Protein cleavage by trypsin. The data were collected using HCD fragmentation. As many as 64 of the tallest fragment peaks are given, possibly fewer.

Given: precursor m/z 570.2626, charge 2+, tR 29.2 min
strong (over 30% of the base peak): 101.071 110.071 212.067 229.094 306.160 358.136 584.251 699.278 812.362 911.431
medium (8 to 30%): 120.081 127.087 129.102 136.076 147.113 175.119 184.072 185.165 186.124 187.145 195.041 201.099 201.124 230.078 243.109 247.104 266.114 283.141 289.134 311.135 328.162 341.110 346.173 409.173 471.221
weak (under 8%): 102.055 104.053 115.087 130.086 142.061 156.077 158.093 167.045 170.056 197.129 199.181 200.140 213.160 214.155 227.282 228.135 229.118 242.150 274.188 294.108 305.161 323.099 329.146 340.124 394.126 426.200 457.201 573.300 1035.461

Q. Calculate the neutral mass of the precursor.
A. 1138.511 Da = 2 × (m/z − 1.00728).

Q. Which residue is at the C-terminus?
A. That is arginine (R).

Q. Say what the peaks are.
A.
175.119  y1 +R
306.160  y2 +M
584.251  y4 +YD
699.278  y5 +D
812.362  y6 +L
911.431  y7 +V
229.094  b2 +NN
328.162  b3 +V
158.093  y1-NH3
289.134  y2-NH3
212.067  b2-NH3
311.135  b3-NH3
201.099  a2
185.165  VL-CO internal
201.124  LD-CO internal
213.160  VL internal
229.118  LD internal
394.126  DYD internal
104.053  imm(M)
136.076  imm(Y)

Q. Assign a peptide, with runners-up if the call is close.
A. {"NNVLDYDMR": "99%"}

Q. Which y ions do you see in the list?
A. y1, y2, y4, y5, y6 and y7.